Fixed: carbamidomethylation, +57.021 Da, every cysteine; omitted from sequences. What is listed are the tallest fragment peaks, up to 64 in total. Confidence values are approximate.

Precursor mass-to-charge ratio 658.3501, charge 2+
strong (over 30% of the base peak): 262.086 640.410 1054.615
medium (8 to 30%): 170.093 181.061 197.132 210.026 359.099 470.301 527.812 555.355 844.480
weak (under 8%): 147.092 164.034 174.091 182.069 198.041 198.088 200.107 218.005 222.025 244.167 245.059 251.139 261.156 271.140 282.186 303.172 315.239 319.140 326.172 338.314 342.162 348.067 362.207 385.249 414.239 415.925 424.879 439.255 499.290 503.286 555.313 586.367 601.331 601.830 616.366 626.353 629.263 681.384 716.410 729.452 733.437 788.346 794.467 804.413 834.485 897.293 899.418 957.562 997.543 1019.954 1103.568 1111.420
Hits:
- NM[Oxidation]PLDIIEINK - almost certain, 99%
Molecular formula: C57H98N14O19S
Calculated mass: 1314.6853 Da
Precursor mass error: +0.2 ppm
Explained intensity: 37%
Backbone bonds with an ion: 8 of 10
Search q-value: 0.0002
Protein: Zinc-ribbon domain-containing protein (cbdbA230, A0A916NYE8)
Residues: 42-52
Explained peaks: 261.156 (y2+) | 503.286 (y4+) | 616.366 (y5+) | 729.452 (y6+) | 844.480 (y7+) | 957.562 (y8+) | 1054.615 (y9+) | 527.812 (y9++) | 601.331 (y10++) | 262.086 (b2+) | 198.088 (b2-CH4SO+) | 245.059 (b2-NH3+) | 626.353 (parent-CH4SO++) | 326.172 (int PLD) | 439.255 (int PLDI) | 681.384 (int PLDIIE) | 601.830 (y10++ M+1)

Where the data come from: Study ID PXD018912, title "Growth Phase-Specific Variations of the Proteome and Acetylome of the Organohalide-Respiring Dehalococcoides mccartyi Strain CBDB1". organism=Dehalococcoides mccartyi CBDB1. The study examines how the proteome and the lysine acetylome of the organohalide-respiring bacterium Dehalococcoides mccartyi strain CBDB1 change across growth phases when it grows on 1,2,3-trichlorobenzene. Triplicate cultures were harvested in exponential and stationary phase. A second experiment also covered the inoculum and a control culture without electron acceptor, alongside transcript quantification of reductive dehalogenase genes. Sample details: strain: CBDB1; material: cells; medium: carbonate-buffered synthetic medium with acetate, hydrogen and 1,2,3-trichlorobenzene. Digest: trypsin.